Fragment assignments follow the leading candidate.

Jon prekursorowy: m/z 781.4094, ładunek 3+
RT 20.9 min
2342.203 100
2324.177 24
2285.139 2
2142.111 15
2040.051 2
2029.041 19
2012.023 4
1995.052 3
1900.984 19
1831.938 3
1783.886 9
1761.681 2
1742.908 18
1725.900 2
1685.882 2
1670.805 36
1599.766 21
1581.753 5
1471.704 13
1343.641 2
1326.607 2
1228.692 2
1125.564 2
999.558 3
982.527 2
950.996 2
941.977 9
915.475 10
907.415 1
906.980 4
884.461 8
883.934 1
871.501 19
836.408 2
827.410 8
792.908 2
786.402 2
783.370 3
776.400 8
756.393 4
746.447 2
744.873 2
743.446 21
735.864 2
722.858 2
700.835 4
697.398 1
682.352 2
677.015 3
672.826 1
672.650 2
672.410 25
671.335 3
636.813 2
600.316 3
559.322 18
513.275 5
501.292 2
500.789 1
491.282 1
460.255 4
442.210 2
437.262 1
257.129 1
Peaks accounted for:
* 460.255 = y4
* 559.322 = y5 +V
* 672.410 = y6 +I
* 743.446 = y7 +A
* 871.501 = y8 +Q
* 999.558 = y9 +Q
* 1685.882 = y15
* 1742.908 = y16 +G
* 915.475 = y17^2 +S
* 1900.984 = y18 +A
* 950.996 = y18^2
* 2029.041 = y19 +Q
* 677.015 = y19^3
* 2142.111 = y20 +L
* 513.275 = b5
* 756.393 = b8 +SGV
* 1343.641 = b13
* 1471.704 = b14 +Q
* 1599.766 = b15 +Q
* 1670.805 = b16 +A
* 1783.886 = b17 +I
* 941.977 = b18^2 +V
* 982.527 = y9-NH3
* 491.282 = y9-H2O^2
* 1725.900 = y16-NH3
* 2012.023 = y19-NH3
* 1326.607 = b13-NH3
* 1581.753 = b15-H2O
* 883.934 = b17-NH3^2
* 2342.203 = parent
Possible peptides: {"AELQASGVKDDTQQQAIVIDGR": "99%"}
Chemical formula: C97H164N30O37
Mass error: +8.1 ppm
Order taken from the database: A1-E2, K9-Q13, I19-R22

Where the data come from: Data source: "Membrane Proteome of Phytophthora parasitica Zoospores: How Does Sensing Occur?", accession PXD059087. The biological material was derived from Phytophthora nicotianae. The sample: material: zoospore flagella membrane fraction; time: zoospore stage; medium: V8 liquid medium, then 2% water agar for 7 days, zoospores released in water; extract: membrane-enriched (Mem-PER), SDS-PAGE gel band in-gel tryptic digest. The digesting enzyme was trypsin. The data come from timsTOF Pro.